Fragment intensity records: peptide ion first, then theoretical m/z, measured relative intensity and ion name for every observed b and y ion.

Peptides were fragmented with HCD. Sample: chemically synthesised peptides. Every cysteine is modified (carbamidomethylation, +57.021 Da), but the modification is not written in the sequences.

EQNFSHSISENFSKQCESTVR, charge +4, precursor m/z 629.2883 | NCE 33
175.119 33 y1
258.108 11 b2
274.187 8 y2
372.159 5 b6++
375.235 15 y3
376.174 3 y6++
440.203 6 y7++
462.267 56 y4
504.251 29 y8++
547.767 53 y9++
580.254 2 b10++
591.310 28 y5
621.301 37 y10++
636.967 14 y16+++
665.978 19 y17+++
678.322 50 y11++
715.001 9 y18+++
742.844 24 y12++
751.340 84 y6
753.015 19 y19+++
786.360 67 y13++
842.902 17 y14++
879.399 100 y7
882.403 3 b15++
886.418 41 y15++
954.947 10 y16++
998.463 8 y17++
1007.494 23 y8
1030.459 3 b9
1094.526 35 y9
1241.594 6 y10
1355.637 2 y11
1571.712 2 y13

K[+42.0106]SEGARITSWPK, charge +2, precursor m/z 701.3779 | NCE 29
147.113 18 y1
244.166 100 y2
258.145 7 b2
387.187 4 b3
430.245 6 y3
486.759 2 b9++
508.288 4 y9++
572.809 18 y10++
579.799 2 b10++
628.325 5 b11++
671.347 3 b6
784.431 2 b7
885.479 2 b8
972.511 17 b9
1144.611 8 y10
1158.590 69 b10
1231.643 2 y11

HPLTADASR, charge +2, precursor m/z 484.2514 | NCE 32
175.119 12 y1
235.119 63 b2
262.151 1 y2
333.188 43 y3
348.203 3 b3
415.722 42 y8++
448.215 7 y4
519.252 15 y5
620.300 84 y6
635.315 3 b6
706.352 1 b7
733.384 59 y7
793.384 2 b8
830.437 100 y8

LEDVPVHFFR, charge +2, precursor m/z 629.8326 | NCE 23
175.119 3 y1
243.134 15 b2
322.187 3 y2
358.161 36 b3
401.722 16 y6++
451.256 18 y7++
457.229 19 b4
469.256 7 y3
508.769 19 y8++
573.291 9 y9++
606.315 7 y4
705.383 3 y5
790.409 3 b7
802.436 100 y6
901.504 7 y7
937.478 1 b8
1016.531 22 y8
1084.546 3 b9
1145.574 3 y9

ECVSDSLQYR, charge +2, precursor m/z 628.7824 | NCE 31
175.119 9 y1
290.081 24 b2
338.182 14 y2
389.149 3 b3
466.241 14 y3
579.325 10 y4
666.357 39 y5
781.384 29 y6
868.416 100 y7
967.484 49 y8

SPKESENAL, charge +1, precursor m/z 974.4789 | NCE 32
185.092 27 b2
313.187 46 b3
442.230 100 b4
529.262 29 b5
658.304 49 b6
772.347 36 b7
790.394 37 y7
843.384 63 b8

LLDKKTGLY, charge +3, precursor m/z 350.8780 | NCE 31
182.081 100 y1
227.175 10 b2
295.165 6 y2
342.202 1 b3
355.216 11 y6++
378.734 4 b7++
412.729 20 y7++
453.234 2 y4
469.271 21 y8++
581.329 18 y5
709.424 16 y6
756.461 25 b7
824.451 15 y7

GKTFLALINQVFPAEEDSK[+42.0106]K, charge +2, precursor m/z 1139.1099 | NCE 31
147.113 3 y1
186.124 7 b2
287.171 5 b3
317.218 12 y2
404.250 18 y3
519.277 5 y4
547.324 6 b5
618.361 18 b6
648.320 13 y5
731.445 25 b7
777.362 7 y6
844.529 21 b8
945.452 100 y8
1086.631 6 b10
1092.521 65 y9
1191.589 22 y10
1433.691 38 y12
1546.775 18 y13
1659.859 7 y14
1730.896 7 y15